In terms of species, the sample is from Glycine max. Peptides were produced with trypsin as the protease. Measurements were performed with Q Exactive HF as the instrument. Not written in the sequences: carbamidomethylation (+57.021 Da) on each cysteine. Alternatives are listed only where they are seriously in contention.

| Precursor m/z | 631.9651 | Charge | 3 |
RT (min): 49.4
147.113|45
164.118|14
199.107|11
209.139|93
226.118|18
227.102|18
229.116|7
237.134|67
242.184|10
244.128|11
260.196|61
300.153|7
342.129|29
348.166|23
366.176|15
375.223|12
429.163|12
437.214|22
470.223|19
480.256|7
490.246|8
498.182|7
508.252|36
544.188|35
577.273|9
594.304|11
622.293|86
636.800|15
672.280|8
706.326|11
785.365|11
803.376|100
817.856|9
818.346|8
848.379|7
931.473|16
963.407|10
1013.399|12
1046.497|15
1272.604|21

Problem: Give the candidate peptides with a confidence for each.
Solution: HVEAANPEDKPSEDDLK
Probability: 99%

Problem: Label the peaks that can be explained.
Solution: 147.113 [y1]; 199.107 [int. PE-28]; 209.139 [a2]; 227.102 [int. PE]; 229.116 [int. VE]; 237.134 [b2]; 242.184 [y2-18]; 244.128 [int. DK]; 260.196 [y2]; 300.153 [int. VEA]; 342.129 [int. PED]; 348.166 [b3-18]; 366.176 [b3]; 375.223 [y3]; 429.163 [int. PSED]; 437.214 [b4]; 470.223 [int. PEDK]; 480.256 [a5]; 490.246 [y4]; 508.252 [b5]; 544.188 [int. PSEDD]; 622.293 [b6]; 636.800 [y11^2]; 706.326 [y6]; 785.365 [y7-18]; 803.376 [y7]; 817.856 [b15^2]; 931.473 [y8]; 963.407 [b9]; 1046.497 [y9]; 1272.604 [y11]

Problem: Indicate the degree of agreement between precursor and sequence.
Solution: m/z calculated: 631.9657. Resulting error: -0.9 ppm.

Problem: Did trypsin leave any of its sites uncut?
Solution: It has none.

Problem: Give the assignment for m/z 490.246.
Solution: m/z 490.246 is assigned as y4, that is, the last 4 residues (DDLK), charge 1+.

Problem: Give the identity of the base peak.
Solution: Ion y7 is the peak at m/z 803.376: the last 7 residues (PSEDDLK), charge 1+.